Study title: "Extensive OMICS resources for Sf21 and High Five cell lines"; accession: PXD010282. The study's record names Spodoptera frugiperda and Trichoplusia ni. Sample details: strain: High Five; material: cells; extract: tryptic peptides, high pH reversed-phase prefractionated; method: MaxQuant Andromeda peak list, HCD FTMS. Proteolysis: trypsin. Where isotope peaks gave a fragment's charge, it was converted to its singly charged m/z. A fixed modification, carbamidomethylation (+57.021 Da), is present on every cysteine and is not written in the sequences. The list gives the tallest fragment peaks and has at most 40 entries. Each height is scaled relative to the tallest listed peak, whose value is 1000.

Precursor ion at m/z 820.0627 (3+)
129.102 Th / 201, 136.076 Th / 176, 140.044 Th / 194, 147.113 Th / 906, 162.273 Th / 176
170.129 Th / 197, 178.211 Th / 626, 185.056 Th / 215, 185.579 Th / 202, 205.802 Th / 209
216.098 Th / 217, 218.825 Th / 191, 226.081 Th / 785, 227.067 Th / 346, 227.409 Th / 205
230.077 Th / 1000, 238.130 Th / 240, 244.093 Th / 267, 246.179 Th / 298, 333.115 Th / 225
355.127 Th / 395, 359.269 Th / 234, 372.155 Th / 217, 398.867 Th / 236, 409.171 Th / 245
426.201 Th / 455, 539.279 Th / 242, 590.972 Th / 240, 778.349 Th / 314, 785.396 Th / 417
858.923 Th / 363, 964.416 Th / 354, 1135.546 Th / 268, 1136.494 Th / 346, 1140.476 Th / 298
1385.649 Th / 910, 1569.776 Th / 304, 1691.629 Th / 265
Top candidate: ENEQLQFAIEEDNSSHEVIVK - 0.90
Calculated mass: 2457.1660 Da
Cleavages seen: 7 of 20
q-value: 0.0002
From protein: Centromere-associated protein E-like isoform X1 (LOC113505257, A0A7E5WSC0)
Organism: Trichoplusia ni
Neutral mass: 2457.166 Da
Residues whose order the peaks leave open: E1-N2, E3-Q6, A8-I9, E10-V18
Interpreted peaks:
| m/z | ion |
|---|---|
| 129.102 | y1-H2O |
| 147.113 | y1 |
| 216.098 | a2 |
| 226.081 | b2-H2O |
| 227.067 | b2-NH3 |
| 230.077 | DN internal |
| 244.093 | b2 |
| 246.179 | y2 |
| 355.127 | b3-H2O |
| 359.269 | y3 |
| 785.396 | y14++ |
| 858.923 | y15++ |
| 1385.649 | y12 |
| 1569.776 | y14 |